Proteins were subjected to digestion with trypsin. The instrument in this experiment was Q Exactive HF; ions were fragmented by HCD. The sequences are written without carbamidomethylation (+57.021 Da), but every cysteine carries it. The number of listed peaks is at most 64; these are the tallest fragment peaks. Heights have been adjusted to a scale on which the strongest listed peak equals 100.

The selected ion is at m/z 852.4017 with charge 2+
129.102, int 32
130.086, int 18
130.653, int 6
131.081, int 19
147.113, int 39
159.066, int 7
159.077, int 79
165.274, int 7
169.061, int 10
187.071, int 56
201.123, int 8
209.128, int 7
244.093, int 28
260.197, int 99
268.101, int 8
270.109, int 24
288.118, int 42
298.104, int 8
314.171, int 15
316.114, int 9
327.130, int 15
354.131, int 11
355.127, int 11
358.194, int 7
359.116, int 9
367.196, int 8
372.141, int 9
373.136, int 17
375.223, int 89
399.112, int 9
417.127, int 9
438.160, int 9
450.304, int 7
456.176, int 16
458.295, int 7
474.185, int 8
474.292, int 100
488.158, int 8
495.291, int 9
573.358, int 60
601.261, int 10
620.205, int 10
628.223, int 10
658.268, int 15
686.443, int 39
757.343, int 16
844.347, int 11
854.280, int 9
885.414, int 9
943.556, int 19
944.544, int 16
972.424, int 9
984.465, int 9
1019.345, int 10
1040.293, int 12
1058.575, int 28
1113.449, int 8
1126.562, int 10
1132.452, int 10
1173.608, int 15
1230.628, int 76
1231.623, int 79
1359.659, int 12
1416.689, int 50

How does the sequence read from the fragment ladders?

The precursor's neutral mass is 1702.789 Da, given m/z 852.4017 and charge 2+.

y ions read from the C-terminal end; the starting point is water plus a proton (19.018):
y1 147.113: +128.095 = K
y2 260.197: +113.084 = L/I
y3 375.223: +115.026 = D
y4 474.292: +99.069 = V
y5 573.358: +99.066 = V
y6 686.443: +113.085 = L/I
y8 943.556: +257.113 = possibly A + W, or E + Q (order not shown)
y9 1058.575: +115.019 = D
y10 1173.608: +115.033 = D
y11 1230.628: +57.020 = G
y12 1359.659: +129.031 = E
y13 1416.689: +57.030 = G
Going from the last y ion to the whole peptide (MH+): 287.11 = possibly T + W (order not shown)

From the N-terminus, the b series, with one proton (1.007) as its origin:
b2 159.077: +158.070 = possibly A + S, or G + T (order not shown)
b3 288.118: +129.041 = E
b? 474.185: +186.067 = possibly W, or A + D, or E + G (order not shown)

These steps get as far as (158.070 Da)EGEGDD(257.113 Da)LVVDLK, leaving the gaps open. Leu and Ile weigh the same, so both are written L.

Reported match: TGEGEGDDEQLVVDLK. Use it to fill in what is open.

The gap of 158.070 is TG, calculated 158.069.
The gap of 257.113 is EQ, calculated 257.101.
Calculated mass 1702.790 Da; observed 1702.789 Da.

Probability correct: 0.99
Peak labels: 147.11 -> y1+, 260.20 -> y2+, 375.22 -> y3+, 474.29 -> y4+, 573.36 -> y5+, 686.44 -> y6+, 943.56 -> y8+, 1058.58 -> y9+, 1173.61 -> y10+, 1230.63 -> y11+, 1359.66 -> y12+, 1416.69 -> y13+, 159.08 -> b2+, 288.12 -> b3+, 474.19 -> b5+, 129.10 -> y1-H2O+, 130.09 -> y1-NH3+, 358.19 -> y3-NH3+, 270.11 -> b3-H2O+, 327.13 -> b4-H2O+, 456.18 -> b5-H2O+, 628.22 -> b7-H2O+, 1113.45 -> b11-H2O+, 131.08 -> a2+, 169.06 -> internal GE-H2O, 187.07 -> internal GE, 244.09 -> internal GEG, 298.10 -> internal EGE-H2O, 314.17 -> internal VVD, 316.11 -> internal EGE, 355.13 -> internal DEQ-H2O, 373.14 -> internal DEQ, 417.13 -> internal EGDD, 488.16 -> internal DDEQ, 1231.62 -> y11+ M+1